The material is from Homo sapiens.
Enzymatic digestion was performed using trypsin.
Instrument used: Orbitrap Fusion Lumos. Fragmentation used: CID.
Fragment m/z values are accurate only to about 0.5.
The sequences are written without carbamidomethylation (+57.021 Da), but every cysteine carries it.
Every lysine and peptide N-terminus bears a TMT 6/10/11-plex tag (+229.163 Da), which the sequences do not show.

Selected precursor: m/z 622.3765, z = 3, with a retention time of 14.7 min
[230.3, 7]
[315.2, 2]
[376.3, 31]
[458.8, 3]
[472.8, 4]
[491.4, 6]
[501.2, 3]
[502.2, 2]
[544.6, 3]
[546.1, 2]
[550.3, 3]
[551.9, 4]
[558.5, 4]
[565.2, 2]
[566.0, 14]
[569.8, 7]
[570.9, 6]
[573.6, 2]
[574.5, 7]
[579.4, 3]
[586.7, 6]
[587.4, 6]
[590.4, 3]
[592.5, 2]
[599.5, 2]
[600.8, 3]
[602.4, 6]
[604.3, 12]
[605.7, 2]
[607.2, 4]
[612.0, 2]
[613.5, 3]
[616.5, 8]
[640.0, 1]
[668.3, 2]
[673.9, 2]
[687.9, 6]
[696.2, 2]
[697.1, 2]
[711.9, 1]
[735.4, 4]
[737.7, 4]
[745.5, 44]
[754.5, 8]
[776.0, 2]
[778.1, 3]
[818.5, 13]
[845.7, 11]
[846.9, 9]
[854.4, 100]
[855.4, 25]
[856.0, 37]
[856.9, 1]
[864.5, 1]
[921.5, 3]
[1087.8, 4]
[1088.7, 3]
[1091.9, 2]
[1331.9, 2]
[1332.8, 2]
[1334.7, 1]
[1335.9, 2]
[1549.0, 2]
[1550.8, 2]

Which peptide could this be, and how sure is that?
{"KKGEDEDK": 0.99}

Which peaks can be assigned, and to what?
y1 376.3 | b2 2+ 472.8 | y2 491.4 | b4 2+ 566.0 | b1 587.4 | y3-H2O 602.4 | prec-H2O 3+ 616.5 | b6 2+ 687.9 | y4 735.4 | b7 2+ 745.5 | y5 864.5 | y6 921.5

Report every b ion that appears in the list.
b1, b2, b4, b6 and b7.